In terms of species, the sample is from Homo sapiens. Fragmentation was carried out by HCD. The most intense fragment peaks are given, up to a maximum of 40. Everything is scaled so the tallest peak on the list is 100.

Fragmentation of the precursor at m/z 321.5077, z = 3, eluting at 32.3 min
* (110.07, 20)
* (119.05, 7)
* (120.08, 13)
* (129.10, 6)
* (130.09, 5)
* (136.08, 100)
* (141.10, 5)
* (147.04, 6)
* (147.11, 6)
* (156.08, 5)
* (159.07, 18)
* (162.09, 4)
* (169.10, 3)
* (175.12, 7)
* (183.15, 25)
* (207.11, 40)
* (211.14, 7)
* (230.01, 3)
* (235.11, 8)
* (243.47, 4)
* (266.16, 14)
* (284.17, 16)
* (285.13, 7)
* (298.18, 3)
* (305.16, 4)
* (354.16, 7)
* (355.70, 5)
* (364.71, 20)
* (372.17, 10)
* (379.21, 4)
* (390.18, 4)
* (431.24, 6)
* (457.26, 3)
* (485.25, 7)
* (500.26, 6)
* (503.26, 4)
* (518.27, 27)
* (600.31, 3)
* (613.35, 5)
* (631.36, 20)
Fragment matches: 147.11 -> y1 +K | 284.17 -> y2 +H | 431.24 -> y3 +F | 518.27 -> y4 +S | 631.36 -> y5 +L | 364.71 -> y6^2 +P | 243.47 -> y6^3 | 235.11 -> b2 +YA | 129.10 -> y1-H2O | 130.09 -> y1-NH3 | 266.16 -> y2-H2O | 500.26 -> y4-H2O | 613.35 -> y5-H2O | 355.70 -> y6-H2O^2 | 207.11 -> a2 | 141.10 -> int. AP-CO | 169.10 -> int. AP | 183.15 -> int. PL-CO | 211.14 -> int. PL | 285.13 -> int. FH | 298.18 -> int. PLS | 354.16 -> int. SFH-H2O | 372.17 -> int. SFH | 485.25 -> int. LSFH | 110.07 -> Imm-H | 120.08 -> Imm-F | 136.08 -> Imm-Y
Sequences that fit:
1) YAPLSFHK (99%)
Theoretical neutral mass: 961.5022 Da; Precursor error: -0.9 ppm; Share of listed intensity explained: 84%; From protein: Sialic acid-binding Ig-like lectin 7 (SIGLEC7, Q9Y286); Protein positions: 437-444